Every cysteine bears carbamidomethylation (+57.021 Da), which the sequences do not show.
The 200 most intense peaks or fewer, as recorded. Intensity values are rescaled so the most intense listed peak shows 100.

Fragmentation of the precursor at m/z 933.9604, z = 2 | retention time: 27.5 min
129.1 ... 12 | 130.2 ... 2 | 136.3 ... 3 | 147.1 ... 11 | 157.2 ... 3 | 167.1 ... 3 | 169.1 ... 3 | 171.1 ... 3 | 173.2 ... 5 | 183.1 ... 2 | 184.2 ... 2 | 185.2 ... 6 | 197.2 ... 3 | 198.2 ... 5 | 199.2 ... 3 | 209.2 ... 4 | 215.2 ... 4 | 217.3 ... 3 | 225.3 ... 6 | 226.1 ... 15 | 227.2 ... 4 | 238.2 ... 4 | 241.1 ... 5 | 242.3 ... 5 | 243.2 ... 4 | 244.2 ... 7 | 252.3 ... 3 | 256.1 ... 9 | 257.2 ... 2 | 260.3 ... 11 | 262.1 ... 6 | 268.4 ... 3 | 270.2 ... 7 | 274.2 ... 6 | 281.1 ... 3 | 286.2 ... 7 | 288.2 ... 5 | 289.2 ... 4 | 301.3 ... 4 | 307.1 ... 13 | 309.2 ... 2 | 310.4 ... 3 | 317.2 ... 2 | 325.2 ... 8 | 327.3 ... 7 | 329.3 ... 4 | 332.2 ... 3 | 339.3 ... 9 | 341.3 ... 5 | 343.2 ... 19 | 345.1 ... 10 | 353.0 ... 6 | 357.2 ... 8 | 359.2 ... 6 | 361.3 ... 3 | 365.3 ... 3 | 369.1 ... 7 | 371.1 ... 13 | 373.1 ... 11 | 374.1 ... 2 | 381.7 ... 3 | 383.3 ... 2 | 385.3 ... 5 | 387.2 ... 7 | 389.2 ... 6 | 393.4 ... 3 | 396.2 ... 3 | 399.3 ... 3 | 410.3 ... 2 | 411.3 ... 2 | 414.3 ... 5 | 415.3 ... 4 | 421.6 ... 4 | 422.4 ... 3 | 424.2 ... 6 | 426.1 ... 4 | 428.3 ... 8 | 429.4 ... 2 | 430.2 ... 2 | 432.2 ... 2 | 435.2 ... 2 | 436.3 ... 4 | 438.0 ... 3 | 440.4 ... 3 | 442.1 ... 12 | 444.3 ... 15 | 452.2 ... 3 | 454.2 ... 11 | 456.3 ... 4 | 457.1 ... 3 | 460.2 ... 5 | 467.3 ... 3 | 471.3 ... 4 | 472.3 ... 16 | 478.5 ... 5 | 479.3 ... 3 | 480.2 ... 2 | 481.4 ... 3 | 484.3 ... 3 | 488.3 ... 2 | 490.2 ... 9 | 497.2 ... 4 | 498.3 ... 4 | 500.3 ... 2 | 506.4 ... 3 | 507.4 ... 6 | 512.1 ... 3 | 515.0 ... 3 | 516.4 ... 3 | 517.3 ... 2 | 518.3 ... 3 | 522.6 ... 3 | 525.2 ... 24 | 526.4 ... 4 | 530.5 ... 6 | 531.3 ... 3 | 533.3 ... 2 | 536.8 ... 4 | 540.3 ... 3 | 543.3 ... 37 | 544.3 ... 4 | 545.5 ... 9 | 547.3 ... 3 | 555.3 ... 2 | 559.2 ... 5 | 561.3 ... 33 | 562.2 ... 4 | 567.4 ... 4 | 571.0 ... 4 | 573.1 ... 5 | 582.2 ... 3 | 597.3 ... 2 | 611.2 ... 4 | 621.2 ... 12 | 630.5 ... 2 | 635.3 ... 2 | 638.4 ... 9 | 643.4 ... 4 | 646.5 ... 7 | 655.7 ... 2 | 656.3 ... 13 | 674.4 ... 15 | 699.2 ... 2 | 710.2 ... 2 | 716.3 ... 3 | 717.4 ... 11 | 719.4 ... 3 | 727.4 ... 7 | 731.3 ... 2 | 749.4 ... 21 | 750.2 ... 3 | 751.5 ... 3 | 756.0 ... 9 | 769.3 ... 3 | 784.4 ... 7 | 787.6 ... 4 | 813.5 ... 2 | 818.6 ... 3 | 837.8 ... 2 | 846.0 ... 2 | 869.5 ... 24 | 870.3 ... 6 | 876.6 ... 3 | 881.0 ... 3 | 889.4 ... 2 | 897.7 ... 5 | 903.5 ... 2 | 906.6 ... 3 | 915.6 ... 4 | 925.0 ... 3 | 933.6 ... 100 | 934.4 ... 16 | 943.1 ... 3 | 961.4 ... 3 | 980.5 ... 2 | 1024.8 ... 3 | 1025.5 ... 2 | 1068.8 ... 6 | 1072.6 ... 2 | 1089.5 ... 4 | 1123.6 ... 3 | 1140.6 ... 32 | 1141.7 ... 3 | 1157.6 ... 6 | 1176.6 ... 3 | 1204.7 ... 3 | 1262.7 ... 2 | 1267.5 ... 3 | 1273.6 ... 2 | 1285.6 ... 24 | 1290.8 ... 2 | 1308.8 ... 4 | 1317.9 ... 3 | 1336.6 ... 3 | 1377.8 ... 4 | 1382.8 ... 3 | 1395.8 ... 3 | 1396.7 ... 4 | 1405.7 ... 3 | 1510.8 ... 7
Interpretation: DKLPQPVQPDPVSHCK plus a sodium ion in place of a proton (+21.982 Da), site not determined
P(correct): 90%
Organism: Homo sapiens
Measured neutral mass: 1865.906 Da
Peaks accounted for: [(1140.6, "b10"), (1285.6, "y11"), (226.1, "b2-H2O"), (444.3, "y3"), (307.1, "y2"), (129.1, "y1-H2O"), (147.1, "y1"), (454.2, "b4"), (339.3, "b3-H2O"), (756.0, "y13++"), (357.2, "b3"), (244.2, "b2"), (727.4, "y6"), (1510.8, "y13"), (426.1, "y3-H2O"), (436.3, "b4-H2O"), (329.3, "a3"), (643.4, "y11++"), (1089.5, "y9"), (925.0, "precursor-H2O++"), (1123.6, "b10-NH3"), (1141.7, "b10 isotope"), (1405.7, "b13-H2O"), (1267.5, "y11-H2O"), (961.4, "y8"), (906.6, "b8"), (889.4, "b8-NH3")]

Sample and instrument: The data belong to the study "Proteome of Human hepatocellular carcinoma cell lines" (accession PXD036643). Source species: Homo sapiens. Digestion enzyme: trypsin. The instrument in this experiment was Q Exactive HF; ions were fragmented by HCD. Fragments were measured at unit resolution, so match them within 0.5 m/z.